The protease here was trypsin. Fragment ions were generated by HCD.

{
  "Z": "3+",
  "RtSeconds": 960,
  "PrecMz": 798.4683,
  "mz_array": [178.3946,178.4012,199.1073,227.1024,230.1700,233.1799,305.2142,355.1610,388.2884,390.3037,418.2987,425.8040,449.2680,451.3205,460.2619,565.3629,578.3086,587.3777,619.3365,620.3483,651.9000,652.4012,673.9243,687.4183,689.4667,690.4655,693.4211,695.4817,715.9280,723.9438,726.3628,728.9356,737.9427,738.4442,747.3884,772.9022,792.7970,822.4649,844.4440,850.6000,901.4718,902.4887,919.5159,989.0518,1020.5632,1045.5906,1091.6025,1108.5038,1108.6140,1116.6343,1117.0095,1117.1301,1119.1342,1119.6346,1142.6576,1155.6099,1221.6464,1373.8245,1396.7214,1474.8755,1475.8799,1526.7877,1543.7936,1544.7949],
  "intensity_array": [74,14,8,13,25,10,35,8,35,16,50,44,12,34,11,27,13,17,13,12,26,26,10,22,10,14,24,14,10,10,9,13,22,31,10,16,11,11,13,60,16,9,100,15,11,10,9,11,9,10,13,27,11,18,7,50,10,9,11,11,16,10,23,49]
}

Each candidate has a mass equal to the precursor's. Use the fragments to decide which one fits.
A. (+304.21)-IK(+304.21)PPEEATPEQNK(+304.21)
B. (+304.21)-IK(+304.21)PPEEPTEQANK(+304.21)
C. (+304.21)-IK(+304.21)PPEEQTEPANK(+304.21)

A = (+304.21)-IK(+304.21)PPEEATPEQNK(+304.21). b and y ions matched to peaks: 18 for A, 9 for B and 10 for C.

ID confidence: almost certain
Labelled peaks: y1 (451.3205), y2 (565.3629), y3 (693.4211), y4 (822.4649), y5 (919.5159), y5++ (460.2619), y6 (1020.5632), y7 (1091.6025), y11 (1543.7936), b1 (418.2987), b2 (850.6000), b2++ (425.8040), b5++ (587.3777), b6++ (651.9000), b7 (1373.8245), b7++ (687.4183), b8 (1474.8755), b8++ (737.9427), y5-NH3 (902.4887), b8-H2O++ (728.9356), a1 (390.3037), precursor-NH3+++ (792.7970), internal TP (199.1073), internal PE (227.1024), internal PEQ (355.1610), intact tag (305.2142), b6++ isotope (652.4012), b8++ isotope (738.4442), b8 isotope (1475.8799)